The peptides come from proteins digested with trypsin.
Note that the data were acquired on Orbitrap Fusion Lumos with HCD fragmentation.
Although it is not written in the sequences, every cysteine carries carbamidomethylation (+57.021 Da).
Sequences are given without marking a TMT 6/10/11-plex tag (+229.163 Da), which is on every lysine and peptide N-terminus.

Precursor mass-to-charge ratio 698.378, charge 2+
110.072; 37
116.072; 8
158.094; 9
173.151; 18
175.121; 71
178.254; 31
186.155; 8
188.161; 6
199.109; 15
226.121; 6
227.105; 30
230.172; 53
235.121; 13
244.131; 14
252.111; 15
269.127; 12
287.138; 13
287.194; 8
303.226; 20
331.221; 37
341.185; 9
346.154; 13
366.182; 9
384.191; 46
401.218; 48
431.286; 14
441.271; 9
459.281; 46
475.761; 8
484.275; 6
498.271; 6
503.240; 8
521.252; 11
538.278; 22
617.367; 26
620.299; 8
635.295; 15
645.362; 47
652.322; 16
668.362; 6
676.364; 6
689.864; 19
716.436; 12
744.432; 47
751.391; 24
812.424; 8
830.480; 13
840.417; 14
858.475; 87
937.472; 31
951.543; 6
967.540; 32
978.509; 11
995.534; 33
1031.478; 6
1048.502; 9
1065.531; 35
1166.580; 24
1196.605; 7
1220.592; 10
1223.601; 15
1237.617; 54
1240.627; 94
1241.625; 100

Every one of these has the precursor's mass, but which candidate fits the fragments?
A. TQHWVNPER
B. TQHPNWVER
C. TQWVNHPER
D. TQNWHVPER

Candidate C, TQWVNHPER.

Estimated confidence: confident, 99%
Peak labels:
m/z 110.072: imm(H)
m/z 158.094: y1-NH3
m/z 175.121: y1
m/z 199.109: int. PE-CO
m/z 227.105: int. PE
m/z 230.172: intact tag
m/z 235.121: int. HP
m/z 252.111: int. NH
m/z 287.138: y2-NH3
m/z 303.226: a1
m/z 331.221: b1
m/z 384.191: y3-NH3
m/z 401.218: y3
m/z 431.286: a2
m/z 441.271: b2-H2O
m/z 459.281: b2
m/z 498.271: b6 2+
m/z 521.252: y4-NH3
m/z 538.278: y4
m/z 617.367: a3
m/z 635.295: y5-NH3
m/z 645.362: b3
m/z 652.322: y5
m/z 689.864: p-NH3 2+
m/z 716.436: a4
m/z 744.432: b4
m/z 751.391: y6
m/z 830.480: a5
m/z 858.475: b5
m/z 937.472: y7
m/z 967.540: a6
m/z 978.509: b6-NH3
m/z 995.534: b6
m/z 1048.502: y8-NH3
m/z 1065.531: y8